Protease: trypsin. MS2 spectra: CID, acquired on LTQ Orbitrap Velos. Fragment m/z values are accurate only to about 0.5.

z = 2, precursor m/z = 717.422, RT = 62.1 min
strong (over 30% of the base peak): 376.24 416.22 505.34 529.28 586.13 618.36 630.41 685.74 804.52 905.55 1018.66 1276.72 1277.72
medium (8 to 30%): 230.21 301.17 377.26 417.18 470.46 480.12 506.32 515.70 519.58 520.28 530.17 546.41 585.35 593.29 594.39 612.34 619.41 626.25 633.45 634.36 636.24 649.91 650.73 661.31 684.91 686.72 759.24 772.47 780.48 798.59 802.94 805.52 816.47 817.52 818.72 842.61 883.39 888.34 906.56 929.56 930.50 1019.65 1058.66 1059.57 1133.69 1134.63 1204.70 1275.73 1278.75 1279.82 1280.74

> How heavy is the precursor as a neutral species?
Neutral mass: 1432.829 Da; formula: (m/z − 1.00728) × 2.

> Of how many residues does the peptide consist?
8 residues in total.

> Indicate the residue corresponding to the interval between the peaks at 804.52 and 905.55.
The difference is 101.03, which corresponds to threonine (T), residue mass 101.05.

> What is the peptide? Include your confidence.
(tmt)-ADLTWLEK(tmt) [0.99]

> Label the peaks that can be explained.
301.17 (b1); 376.24 (y1); 377.26 (y1 13C); 416.22 (b2); 417.18 (b2 13C); 505.34 (y2); 506.32 (y2 13C); 529.28 (b3); 530.17 (b3 13C); 612.34 (b4-H2O); 618.36 (y3); 619.41 (y3 13C); 630.41 (b4); 804.52 (y4); 805.52 (y4 13C); 816.47 (b5); 817.52 (b5 13C); 905.55 (y5); 906.56 (y5 13C); 929.56 (b6); 930.50 (b6 13C); 1018.66 (y6); 1019.65 (y6 13C); 1058.66 (b7); 1059.57 (b7 13C); 1133.69 (y7); 1134.63 (y7 13C)

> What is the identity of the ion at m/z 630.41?
The peak at m/z 630.41 belongs to b4, i.e. the first 4 residues (ADLT), charge 1+.

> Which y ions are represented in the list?
y1, y2, y3, y4, y5, y6 and y7.